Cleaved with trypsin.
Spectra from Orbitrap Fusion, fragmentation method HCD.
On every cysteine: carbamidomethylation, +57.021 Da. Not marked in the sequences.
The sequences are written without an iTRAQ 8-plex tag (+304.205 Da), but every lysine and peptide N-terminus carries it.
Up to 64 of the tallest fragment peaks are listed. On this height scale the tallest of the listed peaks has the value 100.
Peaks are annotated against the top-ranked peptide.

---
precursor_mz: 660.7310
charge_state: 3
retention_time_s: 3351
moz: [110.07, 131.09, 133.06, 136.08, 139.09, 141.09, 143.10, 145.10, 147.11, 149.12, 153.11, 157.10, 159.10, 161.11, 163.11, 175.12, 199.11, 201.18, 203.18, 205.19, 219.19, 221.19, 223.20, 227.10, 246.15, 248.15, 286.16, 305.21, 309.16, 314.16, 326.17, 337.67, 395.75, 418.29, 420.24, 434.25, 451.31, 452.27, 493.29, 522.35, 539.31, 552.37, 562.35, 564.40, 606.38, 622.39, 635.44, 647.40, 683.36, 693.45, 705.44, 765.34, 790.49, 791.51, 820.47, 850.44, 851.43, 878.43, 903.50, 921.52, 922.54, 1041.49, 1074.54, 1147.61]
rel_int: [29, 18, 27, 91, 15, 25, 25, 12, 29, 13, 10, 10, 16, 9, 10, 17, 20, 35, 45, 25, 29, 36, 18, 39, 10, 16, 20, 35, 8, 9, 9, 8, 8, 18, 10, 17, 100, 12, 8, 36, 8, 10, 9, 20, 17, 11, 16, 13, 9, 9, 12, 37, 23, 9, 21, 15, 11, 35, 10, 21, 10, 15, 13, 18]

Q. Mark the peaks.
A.
y_1: 451.31
b_2: 493.29
y_2: 522.35
b_3: 606.38
y_3: 635.44
b_4: 705.44
b_5: 820.47
b_6-H2O: 903.50
b_6: 921.52
b_8: 1147.61

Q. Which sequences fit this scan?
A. TSIVDTPEVVLAK - firm

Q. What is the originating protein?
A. Nebulin isoform 3 (A0A481BBQ7), residues 3886 to 3898 (not unique: other genes encoding it, 66).

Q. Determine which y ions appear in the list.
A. y1, y2 and y3.

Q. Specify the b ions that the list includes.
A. b2, b3, b4, b5, b6 and b8.

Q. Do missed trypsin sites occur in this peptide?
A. None present.